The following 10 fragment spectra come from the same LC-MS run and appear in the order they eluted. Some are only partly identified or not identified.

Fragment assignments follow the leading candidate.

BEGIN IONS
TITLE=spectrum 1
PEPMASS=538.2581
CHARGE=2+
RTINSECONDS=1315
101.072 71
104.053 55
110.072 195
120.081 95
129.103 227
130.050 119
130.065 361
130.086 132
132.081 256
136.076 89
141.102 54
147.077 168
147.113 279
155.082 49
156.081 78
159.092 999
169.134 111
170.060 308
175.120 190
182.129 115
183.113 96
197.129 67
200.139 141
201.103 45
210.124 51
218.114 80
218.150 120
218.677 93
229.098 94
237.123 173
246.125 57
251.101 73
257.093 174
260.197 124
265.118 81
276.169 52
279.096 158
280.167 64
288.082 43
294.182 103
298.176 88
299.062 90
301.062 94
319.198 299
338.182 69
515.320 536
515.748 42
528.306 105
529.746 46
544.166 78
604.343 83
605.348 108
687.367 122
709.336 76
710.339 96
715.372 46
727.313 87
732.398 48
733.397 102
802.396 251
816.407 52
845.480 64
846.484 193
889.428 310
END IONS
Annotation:
W immonium	159.092
y5	515.320
y9	889.428
y3	319.198
y1	147.113
y8	802.396
y1-H2O	129.103
y2-H2O	200.139
y1-NH3	130.086
y7	687.367
y2	218.150
internal-PVT	298.176
b5-NH3	544.166
internal-PVT-H2O	280.167
a2	246.125
p-NH3^2+	529.746
internal-N(deam)GD	288.082
Peptide candidates:
* WSN(deam)GDPVTAK (0.99)
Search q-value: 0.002

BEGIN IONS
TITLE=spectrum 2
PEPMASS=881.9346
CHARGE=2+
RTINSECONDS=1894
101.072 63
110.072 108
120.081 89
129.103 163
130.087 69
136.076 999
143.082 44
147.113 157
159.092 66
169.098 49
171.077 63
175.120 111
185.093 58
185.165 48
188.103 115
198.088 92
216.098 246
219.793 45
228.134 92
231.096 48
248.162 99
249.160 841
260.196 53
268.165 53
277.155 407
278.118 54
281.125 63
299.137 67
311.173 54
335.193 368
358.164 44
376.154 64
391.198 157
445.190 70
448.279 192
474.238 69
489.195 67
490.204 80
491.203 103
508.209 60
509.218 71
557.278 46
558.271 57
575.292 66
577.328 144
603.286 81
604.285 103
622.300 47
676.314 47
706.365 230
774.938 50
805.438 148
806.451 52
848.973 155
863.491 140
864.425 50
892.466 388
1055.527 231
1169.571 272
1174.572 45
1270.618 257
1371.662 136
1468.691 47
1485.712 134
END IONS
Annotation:
Y immonium	136.076
a2	249.160
b2	277.155
y8	892.466
y3	335.193
y10	1169.571
y11	1270.618
internal-NT	216.098
y9	1055.527
y6	706.365
y4	448.279
y1-H2O	129.103
y1	147.113
b3	391.198
y7	805.438
y5	577.328
y12	1371.662
y13	1485.712
internal-NT-CO	188.103
y2	248.162
internal-LN	228.134
internal-NT-H2O	198.088
y1-NH3	130.087
b4-H2O	474.238
b5-H2O	575.292
y13-NH3	1468.691
internal-VEE	358.164
Peptide candidates:
* YLNTTNYSVEEISTK at M+1 (0.99)
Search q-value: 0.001

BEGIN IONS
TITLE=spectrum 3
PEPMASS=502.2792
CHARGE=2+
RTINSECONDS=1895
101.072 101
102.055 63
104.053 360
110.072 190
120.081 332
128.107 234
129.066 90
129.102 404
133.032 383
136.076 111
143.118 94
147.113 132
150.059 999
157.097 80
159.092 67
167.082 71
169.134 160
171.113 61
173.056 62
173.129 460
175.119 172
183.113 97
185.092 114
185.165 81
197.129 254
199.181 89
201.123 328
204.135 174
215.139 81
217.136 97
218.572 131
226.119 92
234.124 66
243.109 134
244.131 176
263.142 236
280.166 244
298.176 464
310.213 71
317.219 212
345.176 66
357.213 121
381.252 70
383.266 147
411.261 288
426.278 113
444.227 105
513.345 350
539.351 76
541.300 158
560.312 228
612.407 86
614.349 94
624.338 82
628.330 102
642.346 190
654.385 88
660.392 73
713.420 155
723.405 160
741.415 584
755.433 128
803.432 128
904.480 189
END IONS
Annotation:
y1	150.059
b7	741.415
internal-PSL	298.176
a2	173.129
M immonium	104.053
b2	201.123
internal-PSLL	411.261
internal-PSL-H2O	280.166
y2	263.142
y5	560.312
y8	904.480
b7-H2O	723.405
b5	541.300
a7	713.420
y7	803.432
y8-NH3^2+	444.227
b6	628.330
b2-H2O	183.113
internal-TDK	345.176
Peptide candidates:
* VTDKPSLLM (0.99)
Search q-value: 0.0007

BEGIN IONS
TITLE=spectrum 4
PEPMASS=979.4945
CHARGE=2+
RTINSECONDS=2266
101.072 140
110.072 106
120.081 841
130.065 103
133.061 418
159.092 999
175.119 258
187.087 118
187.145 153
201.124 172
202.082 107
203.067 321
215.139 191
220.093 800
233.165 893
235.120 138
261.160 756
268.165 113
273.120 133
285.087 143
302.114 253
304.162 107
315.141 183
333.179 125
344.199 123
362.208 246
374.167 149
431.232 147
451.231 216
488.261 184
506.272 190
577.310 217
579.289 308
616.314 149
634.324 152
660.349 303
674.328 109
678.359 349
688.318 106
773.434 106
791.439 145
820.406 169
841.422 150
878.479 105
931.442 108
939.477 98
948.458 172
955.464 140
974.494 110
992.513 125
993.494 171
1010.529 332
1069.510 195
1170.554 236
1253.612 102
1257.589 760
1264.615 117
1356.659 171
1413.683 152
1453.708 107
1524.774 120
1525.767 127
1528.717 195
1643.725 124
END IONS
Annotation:
W immonium	159.092
a2	233.165
F immonium	120.081
y2	220.093
b2	261.160
y1	133.061
y10	1010.529
y2-NH3	203.067
b3	362.208
internal-PHATVA	577.310
internal-LT	215.139
internal-PHATV	506.272
internal-TV	201.124
b8	948.458
y10-NH3	993.494
b7	820.406
internal-LT-CO	187.145
b6	634.324
b6-H2O	616.314
internal-TSGQ	374.167
b4-H2O	431.232
Q immonium	101.072
internal-PH	235.120
internal-SGQ	273.120
b14 isotope	1525.767
y3	333.179
y10-H2O	992.513
b3-H2O	344.199
b14	1524.774
b8-NH3	931.442
y2-H2O	202.082
H immonium	110.072
b11	1253.612
Peptide candidates:
* FLTSGQWQPHATVATLSN (0.99)
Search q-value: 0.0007

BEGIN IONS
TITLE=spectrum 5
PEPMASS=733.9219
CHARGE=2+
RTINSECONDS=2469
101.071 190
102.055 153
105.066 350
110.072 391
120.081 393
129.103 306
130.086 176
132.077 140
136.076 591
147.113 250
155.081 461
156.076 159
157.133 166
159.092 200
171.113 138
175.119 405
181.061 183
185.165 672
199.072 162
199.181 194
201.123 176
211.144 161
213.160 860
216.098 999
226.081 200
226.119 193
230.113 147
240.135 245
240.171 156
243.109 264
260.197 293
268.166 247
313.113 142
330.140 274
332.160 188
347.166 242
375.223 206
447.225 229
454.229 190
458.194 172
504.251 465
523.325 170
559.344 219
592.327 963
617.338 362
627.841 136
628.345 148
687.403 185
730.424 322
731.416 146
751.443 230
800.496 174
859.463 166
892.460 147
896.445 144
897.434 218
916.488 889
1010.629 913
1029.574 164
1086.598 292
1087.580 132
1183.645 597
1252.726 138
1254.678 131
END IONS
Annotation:
y12^2+	592.327
y9	916.488
b2	213.160
a2	185.165
y12	1183.645
y5	504.251
y1	175.119
y6	617.338
y7	730.424
y11	1086.598
internal-GGSQ	330.140
internal-PGI	268.166
y4	447.225
internal-APG	226.119
internal-PGIGE	454.229
Q immonium	101.071
y8	859.463
y10	1029.574
E immonium	102.055
y13^2+ isotope	628.345
y13^2+	627.841
y13	1254.678
Peptide candidates:
* VLAPGIGEIIGGSQR (0.99)
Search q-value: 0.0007

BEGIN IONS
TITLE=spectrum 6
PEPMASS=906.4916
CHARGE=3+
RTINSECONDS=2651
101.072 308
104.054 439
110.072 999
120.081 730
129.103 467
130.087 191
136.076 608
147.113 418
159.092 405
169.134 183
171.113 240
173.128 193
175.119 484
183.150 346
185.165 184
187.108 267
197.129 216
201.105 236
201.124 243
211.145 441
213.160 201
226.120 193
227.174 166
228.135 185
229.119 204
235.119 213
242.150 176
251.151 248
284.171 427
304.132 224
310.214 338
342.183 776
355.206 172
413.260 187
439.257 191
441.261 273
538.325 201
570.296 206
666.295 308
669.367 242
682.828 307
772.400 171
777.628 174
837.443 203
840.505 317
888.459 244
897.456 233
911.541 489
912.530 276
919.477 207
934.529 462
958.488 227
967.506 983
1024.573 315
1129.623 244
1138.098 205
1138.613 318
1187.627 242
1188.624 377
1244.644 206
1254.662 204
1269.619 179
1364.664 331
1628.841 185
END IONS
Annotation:
H immonium	110.072
y19^2+	967.506
b3	342.183
y9	911.541
y1-H2O	129.103
M immonium	104.054
y2	284.171
y1	147.113
internal-PLV	310.214
y8	840.505
b4	441.261
b6	669.367
y23^2+	1187.627
a2	201.105
y19-H2O^2+	958.488
b5	570.296
y22^2+	1138.098
internal-PLVEV	538.325
internal-PLVE	439.257
y1-NH3	130.087
a4	413.260
y16	1628.841
y3	355.206
Peptide candidates:
* MPLVEVIPHAGTSEETIATTVALAHK at M+2 (0.90)
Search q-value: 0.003

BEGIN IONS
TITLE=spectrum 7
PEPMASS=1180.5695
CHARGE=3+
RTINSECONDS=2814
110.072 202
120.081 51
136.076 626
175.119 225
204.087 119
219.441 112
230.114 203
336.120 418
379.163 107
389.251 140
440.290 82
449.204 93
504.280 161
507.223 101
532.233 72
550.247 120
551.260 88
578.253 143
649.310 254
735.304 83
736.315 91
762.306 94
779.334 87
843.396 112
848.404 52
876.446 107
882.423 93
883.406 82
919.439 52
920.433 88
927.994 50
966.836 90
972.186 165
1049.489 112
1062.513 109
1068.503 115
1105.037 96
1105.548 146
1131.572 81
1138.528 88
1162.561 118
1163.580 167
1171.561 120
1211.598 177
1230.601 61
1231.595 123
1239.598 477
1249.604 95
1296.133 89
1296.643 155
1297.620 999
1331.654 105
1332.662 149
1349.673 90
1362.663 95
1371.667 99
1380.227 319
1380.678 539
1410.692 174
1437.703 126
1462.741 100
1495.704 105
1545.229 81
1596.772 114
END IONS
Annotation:
y12	1297.620
Y immonium	136.076
y22^2+	1239.598
b3	336.120
y12^2+	649.310
y1	175.119
H immonium	110.072
y13	1410.692
y4	504.280
y23^2+ isotope	1296.643
y3	389.251
b5	550.247
y20^2+	1162.561
y14	1596.772
y7	843.396
y24^2+	1331.654
b15-H2O	1495.704
y25-NH3^2+	1371.667
y19^2+	1105.037
b7-NH3	762.306
b4	449.204
y23^2+	1296.133
b7	779.334
y28^2+	1545.229
b5-H2O	532.233
y22-H2O^2+	1230.601
Peptide candidates:
* DGYLTDNPAIGPDLAQHYWLPGNSVSHDDTLR at M+2 (0.98)
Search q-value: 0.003

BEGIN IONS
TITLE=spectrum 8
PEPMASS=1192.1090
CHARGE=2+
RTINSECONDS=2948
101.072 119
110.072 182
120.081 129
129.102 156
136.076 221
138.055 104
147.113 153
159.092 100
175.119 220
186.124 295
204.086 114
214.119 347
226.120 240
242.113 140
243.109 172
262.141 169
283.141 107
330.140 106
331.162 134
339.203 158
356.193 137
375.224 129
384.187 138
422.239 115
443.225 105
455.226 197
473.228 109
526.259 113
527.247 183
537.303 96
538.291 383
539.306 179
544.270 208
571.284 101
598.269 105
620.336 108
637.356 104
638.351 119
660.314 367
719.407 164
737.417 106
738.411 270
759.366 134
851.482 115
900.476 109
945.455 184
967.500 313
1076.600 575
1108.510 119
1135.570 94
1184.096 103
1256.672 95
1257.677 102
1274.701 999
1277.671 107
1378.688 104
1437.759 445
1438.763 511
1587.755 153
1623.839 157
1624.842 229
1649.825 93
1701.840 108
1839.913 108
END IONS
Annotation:
y11	1274.701
y9	1076.600
y12 isotope	1438.763
y12	1437.759
y4	538.291
b2	214.119
a2	186.124
y6	738.411
internal-PQ	226.120
y13 isotope	1624.842
Y immonium	136.076
b6	544.270
b5-H2O	455.226
b9	945.455
b6-NH3	527.247
y2	262.141
internal-PQL	339.203
y13	1623.839
y1-H2O	129.102
y1	147.113
b4-H2O	384.187
internal-STAA	331.162
b8	759.366
y3	375.224
Q immonium	101.072
b10	1108.510
internal-PTPQLT	638.351
y7	851.482
b6-H2O	526.259
b5	473.228
y5-NH3	620.336
b3-H2O	283.141
y5	637.356
y11-NH3	1257.677
W immonium	159.092
internal-PTPQL	537.303
y11-H2O	1256.672
Peptide candidates:
* NVSTAASQWYPTPQLTVYLDK at M+1 (0.99)
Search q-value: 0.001

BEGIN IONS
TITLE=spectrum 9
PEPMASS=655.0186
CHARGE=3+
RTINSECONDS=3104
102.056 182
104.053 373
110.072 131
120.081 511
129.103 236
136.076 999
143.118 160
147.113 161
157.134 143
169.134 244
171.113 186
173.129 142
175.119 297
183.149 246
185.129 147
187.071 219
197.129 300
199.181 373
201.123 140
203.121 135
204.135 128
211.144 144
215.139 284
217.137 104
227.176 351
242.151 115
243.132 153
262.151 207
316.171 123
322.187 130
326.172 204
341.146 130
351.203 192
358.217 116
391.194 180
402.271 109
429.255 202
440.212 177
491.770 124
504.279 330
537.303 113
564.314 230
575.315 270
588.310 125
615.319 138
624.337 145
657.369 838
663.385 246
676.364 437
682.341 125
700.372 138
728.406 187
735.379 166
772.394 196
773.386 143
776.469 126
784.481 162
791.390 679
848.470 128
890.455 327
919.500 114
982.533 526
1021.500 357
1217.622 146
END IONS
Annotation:
y7	791.390
y6	676.364
a2	199.181
M immonium	104.053
b2	227.176
y4	504.279
y8	890.455
y1	175.119
y5	575.315
y2	262.151
internal-EPV	326.172
b4	429.255
b7	728.406
E immonium	102.056
y3	391.194
y7-H2O	773.386
internal-LMA	316.171
b3	358.217
internal-AIG	242.151
Peptide candidates:
* LLMAIGEPVM(ox)VDTALESR at M+2 (0.75)
* LLMAIGEP(ox)VMVDTALESR at M+2 (0.10)

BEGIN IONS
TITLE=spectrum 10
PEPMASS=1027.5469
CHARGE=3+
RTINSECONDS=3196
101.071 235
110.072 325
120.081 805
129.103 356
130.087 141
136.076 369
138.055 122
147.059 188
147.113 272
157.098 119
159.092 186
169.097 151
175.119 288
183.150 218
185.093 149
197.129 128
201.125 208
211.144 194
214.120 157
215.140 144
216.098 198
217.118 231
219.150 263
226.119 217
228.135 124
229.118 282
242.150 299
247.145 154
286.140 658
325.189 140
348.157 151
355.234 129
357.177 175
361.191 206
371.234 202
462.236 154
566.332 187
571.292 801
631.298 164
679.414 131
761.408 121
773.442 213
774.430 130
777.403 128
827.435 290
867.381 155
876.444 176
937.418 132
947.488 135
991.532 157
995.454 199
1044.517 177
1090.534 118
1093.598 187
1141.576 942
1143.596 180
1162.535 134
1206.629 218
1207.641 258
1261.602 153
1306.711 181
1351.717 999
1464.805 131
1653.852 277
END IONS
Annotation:
y12	1351.717
y10	1141.576
F immonium	120.081
y10^2+	571.292
y1-H2O	129.103
y1	147.113
a2	219.150
Q immonium	101.071
b3	361.191
internal-PQVIQ	566.332
y9	1044.517
y7	876.444
b2	247.145
b4	462.236
b11	1261.602
y1-NH3	130.087
internal-PQV	325.189
y8	947.488
b10	1162.535
b8	937.418
y13	1464.805
internal-PQVIQL	679.414
internal-IQL	355.234
y6	761.408
Peptide candidates:
* FVNTMSQEPQVIQLLPLPPADDEELKK at M+1 (0.98)
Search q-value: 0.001

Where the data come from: The protease here was trypsin. The instrument in this experiment was Q Exactive.